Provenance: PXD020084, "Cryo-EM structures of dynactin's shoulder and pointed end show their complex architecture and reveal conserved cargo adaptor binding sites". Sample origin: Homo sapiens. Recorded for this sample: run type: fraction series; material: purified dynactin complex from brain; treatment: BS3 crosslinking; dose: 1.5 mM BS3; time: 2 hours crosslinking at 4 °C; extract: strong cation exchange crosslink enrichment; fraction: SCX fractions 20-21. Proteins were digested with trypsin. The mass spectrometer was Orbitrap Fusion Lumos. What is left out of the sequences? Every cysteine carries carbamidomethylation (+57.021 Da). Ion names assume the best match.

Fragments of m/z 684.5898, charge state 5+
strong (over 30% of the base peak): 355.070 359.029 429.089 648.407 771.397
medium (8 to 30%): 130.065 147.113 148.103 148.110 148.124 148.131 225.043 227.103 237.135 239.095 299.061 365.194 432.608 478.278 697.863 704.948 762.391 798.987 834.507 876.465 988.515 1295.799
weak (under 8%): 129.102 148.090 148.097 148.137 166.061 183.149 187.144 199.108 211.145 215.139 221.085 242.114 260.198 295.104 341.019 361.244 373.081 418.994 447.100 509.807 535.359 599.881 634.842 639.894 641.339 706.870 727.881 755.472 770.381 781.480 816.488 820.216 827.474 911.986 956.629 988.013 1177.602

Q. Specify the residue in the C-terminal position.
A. K, that is, lysine.

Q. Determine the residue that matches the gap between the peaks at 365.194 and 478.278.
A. gap=113.084; residue=leucine or isoleucine (L/I); residue mass=113.084

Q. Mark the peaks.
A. y1 +K 147.113, y2 +I 260.198, y3 +T 361.244, y8 956.629, y9²⁺ +L 535.359, y10²⁺ +E 599.881, y11 +P 1295.799, y11²⁺ 648.407, y11³⁺ 432.608, y12²⁺ +L 704.948, y13²⁺ +T 755.472, y14²⁺ +S 798.987, y15²⁺ +A 834.507, b2 +VH 237.135, b3 +Q 365.194, b4 +L 478.278, b5 +Y 641.339, b6 +E 770.381, b10²⁺ 634.842, b11²⁺ +W 727.881, b12²⁺ +S 771.397, b14²⁺ +PI 876.465, b15²⁺ +A 911.986, y1-H2O 129.102, y11-NH3²⁺ 639.894, b12-H2O²⁺ 762.391, int. PI-CO 183.149, int. TI-CO 187.144, int. PE-CO 199.108, int. PI 211.145, int. TI 215.139, int. PE 227.103

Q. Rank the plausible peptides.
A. VHQLYETIQRWSPIASTLPELVQRLVTIK, probability 0.99

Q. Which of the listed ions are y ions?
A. y1, y2, y3, y8, y9, y10, y11, y12, y13, y14 and y15.

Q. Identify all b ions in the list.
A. b2, b3, b4, b5, b6, b10, b11, b12, b14 and b15.

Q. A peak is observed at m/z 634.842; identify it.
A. m/z: 634.842 | Ion: b10²⁺ | Description: the first 10 residues (VHQLYETIQR), charge 2+

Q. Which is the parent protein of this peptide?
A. Dynactin subunit 2 (DCTN2, Q13561), residues 309 to 337.